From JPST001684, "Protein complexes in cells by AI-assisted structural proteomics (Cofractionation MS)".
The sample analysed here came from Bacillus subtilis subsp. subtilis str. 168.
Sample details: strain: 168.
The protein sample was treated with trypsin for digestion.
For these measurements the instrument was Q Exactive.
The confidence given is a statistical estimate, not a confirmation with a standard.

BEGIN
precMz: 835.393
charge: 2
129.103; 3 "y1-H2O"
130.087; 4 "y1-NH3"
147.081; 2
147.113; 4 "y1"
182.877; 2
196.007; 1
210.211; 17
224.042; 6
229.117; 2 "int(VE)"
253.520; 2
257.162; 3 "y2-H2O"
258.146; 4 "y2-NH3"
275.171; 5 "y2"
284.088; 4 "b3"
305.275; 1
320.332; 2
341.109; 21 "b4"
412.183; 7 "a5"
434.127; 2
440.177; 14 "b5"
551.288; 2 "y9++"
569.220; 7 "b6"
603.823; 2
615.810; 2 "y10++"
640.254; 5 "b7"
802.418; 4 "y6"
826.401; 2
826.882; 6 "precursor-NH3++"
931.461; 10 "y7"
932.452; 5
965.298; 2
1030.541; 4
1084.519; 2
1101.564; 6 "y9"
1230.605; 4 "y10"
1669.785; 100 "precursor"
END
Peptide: EN[-17.0265]GGVEAVEQRNEQK
Confidence: 70%
Lower-ranked matches: n/a
Observed mass: 1668.771 Da